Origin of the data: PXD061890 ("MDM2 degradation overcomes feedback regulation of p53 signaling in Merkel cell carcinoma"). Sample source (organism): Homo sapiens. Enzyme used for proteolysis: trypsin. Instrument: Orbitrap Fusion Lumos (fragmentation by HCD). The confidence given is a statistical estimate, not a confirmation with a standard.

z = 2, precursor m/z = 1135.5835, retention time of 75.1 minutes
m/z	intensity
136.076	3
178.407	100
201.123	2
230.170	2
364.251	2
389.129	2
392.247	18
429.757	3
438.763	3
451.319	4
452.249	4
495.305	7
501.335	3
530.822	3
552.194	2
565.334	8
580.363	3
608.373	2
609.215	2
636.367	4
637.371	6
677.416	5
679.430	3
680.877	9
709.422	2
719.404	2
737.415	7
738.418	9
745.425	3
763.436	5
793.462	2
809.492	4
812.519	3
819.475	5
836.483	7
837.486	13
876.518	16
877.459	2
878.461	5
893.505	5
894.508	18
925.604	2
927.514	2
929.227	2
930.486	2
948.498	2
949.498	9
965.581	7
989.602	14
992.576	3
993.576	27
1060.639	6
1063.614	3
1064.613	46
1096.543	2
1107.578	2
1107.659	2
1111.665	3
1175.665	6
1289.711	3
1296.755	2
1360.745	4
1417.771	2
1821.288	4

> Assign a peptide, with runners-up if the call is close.
#1 [+304.2071]-M[+15.9949]LPTIIADNAGYDSADLVA - 0.99

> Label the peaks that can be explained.
452.249 b1, 565.334 b2, 763.436 b4, 876.518 b5, 989.602 b6, 1060.639 b7, 1175.665 b8, 1289.711 b9, 1360.745 b10, 1417.771 b11, 501.335 b2-CH4SO, 745.425 b4-H2O, 812.519 b5-CH4SO, 925.604 b6-CH4SO, 1111.665 b8-CH4SO, 1296.755 b10-CH4SO, 136.076 Y immonium

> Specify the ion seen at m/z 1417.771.
Peak at m/z 1417.771, assigned b11: the first 11 residues (MLPTIIADNAG), charge 1+.

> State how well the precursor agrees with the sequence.
With a calculated m/z of 1135.5809, the error comes to +2.3 ppm.

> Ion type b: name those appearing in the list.
b1, b2, b4, b5, b6, b7, b8, b9, b10 and b11.

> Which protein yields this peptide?
T-complex protein 1 subunit beta (CCT2, P78371), residues 445 to 463.